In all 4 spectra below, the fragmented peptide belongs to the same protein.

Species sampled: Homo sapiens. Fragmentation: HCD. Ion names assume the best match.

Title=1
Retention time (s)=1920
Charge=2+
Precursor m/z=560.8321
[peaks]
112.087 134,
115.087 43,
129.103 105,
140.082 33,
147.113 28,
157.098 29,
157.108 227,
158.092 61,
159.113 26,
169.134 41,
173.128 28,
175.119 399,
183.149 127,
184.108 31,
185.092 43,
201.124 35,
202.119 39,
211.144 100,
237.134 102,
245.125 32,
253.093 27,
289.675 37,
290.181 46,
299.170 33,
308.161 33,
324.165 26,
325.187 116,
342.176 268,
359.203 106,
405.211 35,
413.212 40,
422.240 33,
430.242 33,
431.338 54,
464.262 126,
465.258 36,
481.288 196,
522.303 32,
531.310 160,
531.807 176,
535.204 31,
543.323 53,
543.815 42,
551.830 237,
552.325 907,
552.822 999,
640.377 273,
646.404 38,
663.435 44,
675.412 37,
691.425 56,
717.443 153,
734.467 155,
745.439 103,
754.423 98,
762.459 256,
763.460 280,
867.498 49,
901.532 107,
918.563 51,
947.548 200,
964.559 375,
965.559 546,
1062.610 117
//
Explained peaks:
175.119,y1
359.203,y3
430.242,y4
543.323,y5
640.377,y6
754.423,y7
867.498,y8
964.559,y9
481.288,b4
289.675,b5(2+)
691.425,b6
762.459,b7
157.108,y1-H2O
158.092,y1-NH3
245.125,y2-NH3
342.176,y3-NH3
413.212,y4-NH3
237.134,b2-NH3
464.262,b4-NH3
745.439,b7-NH3
465.258,b9-NH3(2+)
734.467,a7
551.830,precursor-H2O(2+)
552.325,precursor-NH3(2+)
157.098,int. PS-CO
183.149,int. PL-CO
185.092,int. PS
211.144,int. PL
325.187,int. PLN
422.240,int. PLNP
112.087,imm. R-NH3
552.822,precursor-NH3(2+)+i
Candidates, best first: {"RPLNPLAPSR": 0.99}

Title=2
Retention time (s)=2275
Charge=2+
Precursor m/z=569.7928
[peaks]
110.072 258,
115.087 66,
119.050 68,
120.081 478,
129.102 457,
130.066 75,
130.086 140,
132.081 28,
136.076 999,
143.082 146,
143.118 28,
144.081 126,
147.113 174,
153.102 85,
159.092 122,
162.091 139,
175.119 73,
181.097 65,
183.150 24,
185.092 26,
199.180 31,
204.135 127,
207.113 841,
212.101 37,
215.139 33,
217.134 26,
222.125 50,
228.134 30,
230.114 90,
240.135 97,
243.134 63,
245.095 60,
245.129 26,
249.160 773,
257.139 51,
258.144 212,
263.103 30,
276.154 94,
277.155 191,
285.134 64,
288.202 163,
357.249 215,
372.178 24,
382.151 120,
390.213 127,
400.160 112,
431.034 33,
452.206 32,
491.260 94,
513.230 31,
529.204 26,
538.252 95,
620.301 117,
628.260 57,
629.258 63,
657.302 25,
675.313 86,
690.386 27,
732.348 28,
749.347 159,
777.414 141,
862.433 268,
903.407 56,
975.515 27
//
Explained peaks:
147.113,y1
204.135,y2
390.213,y3
491.260,y4
620.301,y5
749.347,y6
862.433,y7
975.515,y8
277.155,b2
129.102,y1-H2O
130.086,y1-NH3
249.160,a2
372.178,int. LEE
136.076,imm. Y
159.092,imm. W
Candidates, best first: {"YLLEETWGK": 0.99}

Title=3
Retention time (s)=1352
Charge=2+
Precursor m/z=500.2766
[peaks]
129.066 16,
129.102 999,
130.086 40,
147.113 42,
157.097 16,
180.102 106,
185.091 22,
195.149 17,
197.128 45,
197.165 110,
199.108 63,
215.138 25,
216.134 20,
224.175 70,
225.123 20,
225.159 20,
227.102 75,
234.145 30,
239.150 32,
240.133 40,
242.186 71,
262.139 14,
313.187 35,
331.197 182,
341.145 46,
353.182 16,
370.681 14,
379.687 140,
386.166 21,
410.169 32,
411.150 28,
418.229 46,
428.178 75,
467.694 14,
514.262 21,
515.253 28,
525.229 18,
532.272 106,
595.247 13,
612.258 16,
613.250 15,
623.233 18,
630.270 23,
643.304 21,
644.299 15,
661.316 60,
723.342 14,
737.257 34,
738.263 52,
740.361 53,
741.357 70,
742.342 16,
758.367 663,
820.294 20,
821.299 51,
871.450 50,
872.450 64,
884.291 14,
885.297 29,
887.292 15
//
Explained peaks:
147.113,y1
234.145,y2
331.197,y3
418.229,y4
532.272,y5
661.316,y6
758.367,y7
379.687,y7(2+)
871.450,y8
242.186,b2
129.102,y1-H2O
130.086,y1-NH3
216.134,y2-H2O
313.187,y3-H2O
514.262,y5-H2O
643.304,y6-H2O
740.361,y7-H2O
370.681,y7-H2O(2+)
224.175,b2-H2O
225.159,b2-NH3
157.097,int. SP-CO
185.091,int. SP
199.108,int. PE-CO
227.102,int. PE
341.145,int. PEN
386.166,int. NSPS
428.178,int. PENS
525.229,int. PENSP
612.258,int. PENSPS
Candidates, best first: {"KLPENSPSK": 0.99}

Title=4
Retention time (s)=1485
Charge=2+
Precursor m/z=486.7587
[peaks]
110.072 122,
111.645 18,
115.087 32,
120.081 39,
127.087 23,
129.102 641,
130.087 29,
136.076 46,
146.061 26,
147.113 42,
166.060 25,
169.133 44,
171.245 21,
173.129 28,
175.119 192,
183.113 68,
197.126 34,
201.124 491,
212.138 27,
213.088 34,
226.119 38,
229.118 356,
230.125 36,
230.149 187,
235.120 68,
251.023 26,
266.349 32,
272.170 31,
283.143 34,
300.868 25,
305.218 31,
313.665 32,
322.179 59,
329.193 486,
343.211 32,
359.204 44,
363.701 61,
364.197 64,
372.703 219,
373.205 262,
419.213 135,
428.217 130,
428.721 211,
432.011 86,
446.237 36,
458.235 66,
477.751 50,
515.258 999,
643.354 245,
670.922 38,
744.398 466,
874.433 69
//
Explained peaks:
175.119,y1
272.170,y2
329.193,y3
458.235,y4
515.258,y5
643.354,y6
322.179,y6(2+)
744.398,y7
372.703,y7(2+)
229.118,b2
363.701,y7-H2O(2+)
428.217,y8-H2O(2+)
201.124,a2
477.751,precursor-H2O(2+)
212.138,int. TK-H2O
230.149,int. TK
Candidates, best first: {"VETKGEGPR": 0.99}

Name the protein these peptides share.
ERO1-like protein beta (ERO1B, Q86YB8).

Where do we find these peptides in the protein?
RPLNPLAPSR (215-224), YLLEETWGK (265-273), VETKGEGPR (290-298), KLPENSPSK (422-430).

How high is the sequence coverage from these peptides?
That is 37 of 467 residues, so 8%.